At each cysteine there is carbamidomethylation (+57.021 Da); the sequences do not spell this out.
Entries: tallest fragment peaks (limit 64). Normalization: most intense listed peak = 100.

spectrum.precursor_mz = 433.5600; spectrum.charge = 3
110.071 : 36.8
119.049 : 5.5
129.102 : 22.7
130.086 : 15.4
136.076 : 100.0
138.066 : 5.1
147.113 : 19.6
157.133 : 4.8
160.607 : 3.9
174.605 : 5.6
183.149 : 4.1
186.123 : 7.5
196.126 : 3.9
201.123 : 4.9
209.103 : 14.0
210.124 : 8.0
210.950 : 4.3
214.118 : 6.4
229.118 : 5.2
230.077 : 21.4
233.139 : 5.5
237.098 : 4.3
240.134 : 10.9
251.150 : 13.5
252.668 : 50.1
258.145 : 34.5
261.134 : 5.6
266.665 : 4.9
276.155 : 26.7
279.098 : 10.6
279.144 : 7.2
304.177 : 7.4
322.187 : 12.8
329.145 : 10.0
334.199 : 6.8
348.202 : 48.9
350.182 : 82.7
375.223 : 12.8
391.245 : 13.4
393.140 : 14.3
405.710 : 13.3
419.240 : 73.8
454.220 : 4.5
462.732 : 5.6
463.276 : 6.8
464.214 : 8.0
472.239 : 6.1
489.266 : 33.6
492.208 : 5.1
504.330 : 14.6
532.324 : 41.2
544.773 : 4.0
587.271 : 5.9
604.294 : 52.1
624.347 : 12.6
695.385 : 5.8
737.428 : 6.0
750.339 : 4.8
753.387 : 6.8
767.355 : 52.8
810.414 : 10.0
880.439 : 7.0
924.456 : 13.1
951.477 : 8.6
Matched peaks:
136.076: Imm-Y
419.240: b4
767.355: y6
604.294: y5
348.202: b3
532.324: b5
110.071: Imm-H
258.145: y2-H2O
489.266: y4
276.155: y2
129.102: y1-H2O
230.077: int. DN
147.113: y1
130.086: y1-NH3
504.330: a5
393.140: int. YDN
209.103: int. HA
251.150: int. LH
391.245: a4
405.710: b7++
924.456: b8
375.223: y3
322.187: int. LHA
279.098: int. YD
810.414: b7
329.145: int. DNV
951.477: y8
210.124: b4++
186.123: int. NV-CO
880.439: y7
214.118: int. NV
472.239: y4-NH3
587.271: y5-NH3
695.385: b6
174.605: b3++
462.732: b8++
229.118: int. VE
492.208: int. YDNV
201.123: int. VE-CO
266.665: b5++
454.220: b8-NH3++
183.149: a2
544.773: y9++
Best match: PLHALYDNVEK
Chance of being right: 90%
Lower-ranked matches: -
PTMs: none | Calculated monoisotopic mass: 1297.6667 Da | Precursor mass error: -6.5 ppm | Bond coverage: 9 of 10 | Protein match: Asparagine synthetase [glutamine-hydrolyzing] (ASNS, P08243) | Organism: Homo sapiens | Order not fixed by the main ion series: P1-L2

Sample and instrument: Source species: Homo sapiens. Precursor fragmentation: HCD.